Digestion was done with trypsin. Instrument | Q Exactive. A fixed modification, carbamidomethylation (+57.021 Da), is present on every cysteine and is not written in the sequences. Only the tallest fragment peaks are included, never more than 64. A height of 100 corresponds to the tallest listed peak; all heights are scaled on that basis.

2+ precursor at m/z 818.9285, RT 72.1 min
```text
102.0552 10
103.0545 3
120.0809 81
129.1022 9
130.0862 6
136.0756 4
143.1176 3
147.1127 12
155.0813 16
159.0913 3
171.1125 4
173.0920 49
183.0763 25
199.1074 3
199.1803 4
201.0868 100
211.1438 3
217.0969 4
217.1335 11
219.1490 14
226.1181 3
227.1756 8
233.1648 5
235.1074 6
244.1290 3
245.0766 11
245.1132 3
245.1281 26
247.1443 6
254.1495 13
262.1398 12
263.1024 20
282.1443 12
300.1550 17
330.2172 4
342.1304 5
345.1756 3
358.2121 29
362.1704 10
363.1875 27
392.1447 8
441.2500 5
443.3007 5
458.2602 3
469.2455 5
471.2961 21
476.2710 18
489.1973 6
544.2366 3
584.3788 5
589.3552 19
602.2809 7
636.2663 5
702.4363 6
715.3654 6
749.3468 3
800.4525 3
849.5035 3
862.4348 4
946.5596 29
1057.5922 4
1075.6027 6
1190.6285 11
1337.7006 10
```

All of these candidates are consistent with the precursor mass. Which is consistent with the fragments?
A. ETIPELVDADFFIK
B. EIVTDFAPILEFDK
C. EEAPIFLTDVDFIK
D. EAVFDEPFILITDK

EAVFDEPFILITDK, candidate D. The number of matched b and y ions is 1 for A, 2 for B, 1 for C and 13 for D.

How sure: 99%
Labelled peaks:
ion	m/z
a1	102.06
immonium F	120.08
y1-H2O	129.10
y1-NH3	130.09
int AV-CO	143.12
y1	147.11
int AV	171.11
a2	173.09
b2-H2O	183.08
int IL-CO	199.18
b2	201.09
int PF-CO	217.13
int VF-CO	219.15
int IL	227.18
int FD-CO	235.11
y2-H2O	244.13
int DE	245.08
y2-NH3	245.11
int PF	245.13
int VF	247.14
y2	262.14
int FD	263.10
b3-H2O	282.14
b3	300.16
int DEP	342.13
y3-H2O	345.18
int PFI	358.21
int VFD	362.17
y3	363.19
int FDE	392.14
y4-H2O	458.26
int PFIL	471.30
y4	476.27
int FDEP	489.20
b5-H2O	544.24
int PFILI	584.38
y5	589.36
y6	702.44
y7	849.50
y8	946.56
y9-H2O	1057.59
y9	1075.60
y10	1190.63
y11	1337.70